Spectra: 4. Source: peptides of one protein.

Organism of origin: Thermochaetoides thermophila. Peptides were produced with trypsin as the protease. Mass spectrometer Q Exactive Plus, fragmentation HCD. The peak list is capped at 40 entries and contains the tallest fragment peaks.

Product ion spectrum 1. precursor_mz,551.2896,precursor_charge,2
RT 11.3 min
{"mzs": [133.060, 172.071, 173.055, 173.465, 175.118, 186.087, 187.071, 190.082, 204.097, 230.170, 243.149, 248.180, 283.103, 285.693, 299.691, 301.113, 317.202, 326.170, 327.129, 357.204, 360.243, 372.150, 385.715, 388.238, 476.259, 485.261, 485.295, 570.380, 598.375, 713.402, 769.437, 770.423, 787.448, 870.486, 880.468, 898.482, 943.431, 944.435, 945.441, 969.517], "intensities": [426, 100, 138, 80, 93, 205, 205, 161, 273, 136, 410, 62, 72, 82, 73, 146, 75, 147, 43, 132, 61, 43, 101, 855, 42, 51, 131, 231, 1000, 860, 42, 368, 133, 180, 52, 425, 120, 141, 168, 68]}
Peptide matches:
#1 [+229.1629]-SAPIDGQAN	near certain, 99%
Peak annotations:
ion	m/z
y1+	133.06
y2+	204.10
b1+	317.20
b2+	388.24
b3+	485.30
b4+	598.38
b5+	713.40
b6+	770.42
b7+	898.48
b8+	969.52
y2-H2O+	186.09
y2-NH3+	187.07
y4-NH3+	372.15
b7-H2O+	880.47
a2+	360.24
a4+	570.38
a7+	870.49
int. DG	173.06
int. DGQ	301.11
int. PID	326.17
tag ion	230.17

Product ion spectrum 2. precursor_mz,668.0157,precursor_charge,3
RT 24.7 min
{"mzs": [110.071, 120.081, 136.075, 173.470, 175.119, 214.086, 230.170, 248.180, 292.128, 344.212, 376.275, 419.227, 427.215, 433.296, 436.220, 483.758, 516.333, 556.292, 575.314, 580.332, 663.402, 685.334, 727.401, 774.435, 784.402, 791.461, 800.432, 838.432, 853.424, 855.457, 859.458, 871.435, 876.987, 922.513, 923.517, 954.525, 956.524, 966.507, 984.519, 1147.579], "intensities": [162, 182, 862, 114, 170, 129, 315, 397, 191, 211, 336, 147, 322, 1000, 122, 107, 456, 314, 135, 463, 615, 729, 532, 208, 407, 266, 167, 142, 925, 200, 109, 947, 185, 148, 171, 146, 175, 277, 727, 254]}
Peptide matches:
#1 [+229.1629]-NPDEVSLYQFM[+15.9949]GK[+229.1629]	near certain, 99%
Peak annotations:
ion	m/z
y1+	376.28
y2+	433.30
y3+	580.33
y4+	727.40
y5+	855.46
b1+	344.21
b3+	556.29
b4+	685.33
b5+	784.40
b6+	871.44
b7+	984.52
b8+	1147.58
y3-CH4SO+	516.33
y4-CH4SO+	663.40
y5-CH4SO+	791.46
y5-NH3+	838.43
y6-CH4SO+	954.53
b6-H2O+	853.42
b7-H2O+	966.51
a7+	956.52
int. YQ	292.13
F immonium	120.08
Y immonium	136.08
tag ion	230.17

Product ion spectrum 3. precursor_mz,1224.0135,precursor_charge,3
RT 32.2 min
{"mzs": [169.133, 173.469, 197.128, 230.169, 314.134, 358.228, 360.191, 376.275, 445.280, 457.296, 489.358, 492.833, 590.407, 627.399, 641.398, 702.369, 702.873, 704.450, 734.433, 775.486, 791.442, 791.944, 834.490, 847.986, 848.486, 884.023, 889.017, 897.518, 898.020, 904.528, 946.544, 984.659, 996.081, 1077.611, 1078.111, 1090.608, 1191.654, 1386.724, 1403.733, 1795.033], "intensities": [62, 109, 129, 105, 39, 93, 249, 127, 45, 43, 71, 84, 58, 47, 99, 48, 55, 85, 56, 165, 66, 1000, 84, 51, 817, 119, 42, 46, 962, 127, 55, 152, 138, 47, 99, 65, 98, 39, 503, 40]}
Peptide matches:
#1 [+229.1629]-QVGLK[+229.1629]PAEGEDLVPVYIPDTWEANTLK[+229.1629]	near certain, 99%
Peak annotations:
ion	m/z
y1+	376.28
y2+	489.36
y3+	590.41
y4+	704.45
y5+	775.49
y6+	904.53
y7+	1090.61
y8+	1191.65
y10+	1403.73
y10++	702.37
b1+	358.23
b2+	457.30
b4+	627.40
b5+	984.66
b5++	492.83
b8++	641.40
b10++	734.43
b11++	791.94
b12++	848.49
b13+	1795.03
b13++	898.02
b14++	946.54
b15++	996.08
b16++	1077.61
b13-H2O++	889.02
int. VP-CO	169.13
int. VP	197.13
int. PDT	314.13
int. PVY	360.19
tag ion	230.17
y10++ isotope	702.87
b16++ isotope	1078.11

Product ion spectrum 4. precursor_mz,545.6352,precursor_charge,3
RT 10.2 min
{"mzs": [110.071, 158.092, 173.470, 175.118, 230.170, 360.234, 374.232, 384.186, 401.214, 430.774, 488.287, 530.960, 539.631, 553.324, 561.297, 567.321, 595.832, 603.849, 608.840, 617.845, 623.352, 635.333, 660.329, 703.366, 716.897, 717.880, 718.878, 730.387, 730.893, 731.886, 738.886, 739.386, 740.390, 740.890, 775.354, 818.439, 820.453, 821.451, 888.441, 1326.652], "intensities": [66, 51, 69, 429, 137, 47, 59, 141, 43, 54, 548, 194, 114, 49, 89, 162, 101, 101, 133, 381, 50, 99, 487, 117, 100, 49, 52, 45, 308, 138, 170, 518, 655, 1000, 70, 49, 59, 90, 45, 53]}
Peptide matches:
#1 [+229.1629]-C[+57.0215]K[+229.1629]LDGTTPER	near certain, 99%
Peak annotations:
ion	m/z
y1+	175.12
y3+	401.21
y6+	660.33
y7+	775.35
y8+	888.44
y9++	623.35
b2++	374.23
b3++	430.77
b4++	488.29
b6++	567.32
b7++	617.85
b9++	730.89
y1-NH3+	158.09
y3-NH3+	384.19
b7-H2O++	608.84
parent-H2O+++	539.63
tag ion	230.17

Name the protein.
methionine--tRNA ligase (CTHT_0026690, G0S6M0, Chaetomium thermophilum).

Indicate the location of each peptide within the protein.
CKLDGTTPER (202-211), NPDEVSLYQFMGK (321-333), QVGLKPAEGEDLVPVYIPDTWEANTLK (546-572), SAPIDGQAN (668-676).

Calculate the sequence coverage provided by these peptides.
The peptides cover 59 of the 676 residues, i.e. 9%.